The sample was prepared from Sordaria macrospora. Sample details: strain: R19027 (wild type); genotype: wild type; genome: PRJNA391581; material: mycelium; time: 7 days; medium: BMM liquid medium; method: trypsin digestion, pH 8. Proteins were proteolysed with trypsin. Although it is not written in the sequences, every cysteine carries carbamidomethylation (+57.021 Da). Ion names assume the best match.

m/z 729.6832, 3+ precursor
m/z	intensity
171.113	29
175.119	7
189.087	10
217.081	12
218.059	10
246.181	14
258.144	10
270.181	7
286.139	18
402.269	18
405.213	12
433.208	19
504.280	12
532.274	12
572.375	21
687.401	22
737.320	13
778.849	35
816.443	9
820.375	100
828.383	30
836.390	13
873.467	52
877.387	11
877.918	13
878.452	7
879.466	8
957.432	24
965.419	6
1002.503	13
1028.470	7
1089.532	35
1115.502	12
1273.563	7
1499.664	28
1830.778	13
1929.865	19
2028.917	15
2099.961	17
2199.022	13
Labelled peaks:
  171.113 int. GL
  175.119 y1
  189.087 int. ES-CO
  217.081 int. ES
  258.144 a3
  286.139 b3
  405.213 a4
  433.208 b4
  504.280 a5
  532.274 b5
  778.849 y15^2
  820.375 y7
  828.383 y16^2
  877.918 y17^2
  957.432 y8
  1028.470 y9
  1115.502 y10
  1273.563 y12
  1499.664 y14
Interpretation: N(deam)GLFVVGPESASAHPGPACYR
Reliability: 0.95
Modified residues: deamidation on N1
Chemical formula: C96H143N27O30S
Calculated mass: 2186.0215 Da
Observed mass: 2186.028 Da